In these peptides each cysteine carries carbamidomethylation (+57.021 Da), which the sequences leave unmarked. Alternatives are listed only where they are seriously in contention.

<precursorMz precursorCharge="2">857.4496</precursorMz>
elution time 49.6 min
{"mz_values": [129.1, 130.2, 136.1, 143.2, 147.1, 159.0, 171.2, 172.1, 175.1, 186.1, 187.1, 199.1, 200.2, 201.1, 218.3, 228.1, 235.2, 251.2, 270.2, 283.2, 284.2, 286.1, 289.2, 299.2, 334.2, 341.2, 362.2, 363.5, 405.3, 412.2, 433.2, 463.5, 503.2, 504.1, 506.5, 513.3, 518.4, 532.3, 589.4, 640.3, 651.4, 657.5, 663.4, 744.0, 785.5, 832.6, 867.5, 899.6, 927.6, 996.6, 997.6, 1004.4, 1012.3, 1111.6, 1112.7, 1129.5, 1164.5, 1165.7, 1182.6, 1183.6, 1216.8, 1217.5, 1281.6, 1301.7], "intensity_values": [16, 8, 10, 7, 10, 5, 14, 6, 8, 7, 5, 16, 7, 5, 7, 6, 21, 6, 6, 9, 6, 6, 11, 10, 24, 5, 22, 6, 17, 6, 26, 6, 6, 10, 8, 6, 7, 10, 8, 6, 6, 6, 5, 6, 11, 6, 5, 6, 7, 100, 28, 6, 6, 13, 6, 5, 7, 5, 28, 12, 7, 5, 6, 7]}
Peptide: VVYAVADPNPVAAGGSAR (secure, 99%)
PTMs: none; Chemical formula: C75H120N22O24; Monoisotopic mass: 1712.8846 Da; Intensity explained: 57%; Bonds covered: 11 of 17; Protein: Riboflavin biosynthesis protein RibD (ribD, I7FD80); Position in protein: 99-116; Protein's organism: Mycolicibacterium smegmatis; Measured neutral mass: 1712.885 Da; Residues the ladder does not order: P10-V11, A13-A17
Peak annotations:
* 136.1 = imm Y
* 171.2 = a2
* 175.1 = y1
* 199.1 = b2
* 228.1 = y2-H2O
* 334.2 = a3
* 362.2 = b3
* 405.3 = a4
* 433.2 = b4
* 518.4 = y6
* 532.3 = b5
* 589.4 = y7
* 785.5 = y9
* 899.6 = y10
* 996.6 = y11
* 997.6 = y11 13C
* 1111.6 = y12
* 1112.7 = y12 13C
* 1164.5 = y13-H2O
* 1182.6 = y13
* 1183.6 = y13 13C
* 1281.6 = y14

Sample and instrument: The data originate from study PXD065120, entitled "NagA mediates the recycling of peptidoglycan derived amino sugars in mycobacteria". The specimen is from Mycolicibacterium smegmatis. Recorded for this sample: material: whole cells; medium: Middlebrook 7H9; time: mid-exponential phase (OD600 0.8); genotype: wild type. Cleavage enzyme: trypsin. MS used: Orbitrap Fusion. Fragment masses are of low resolution, good to about 0.5 m/z.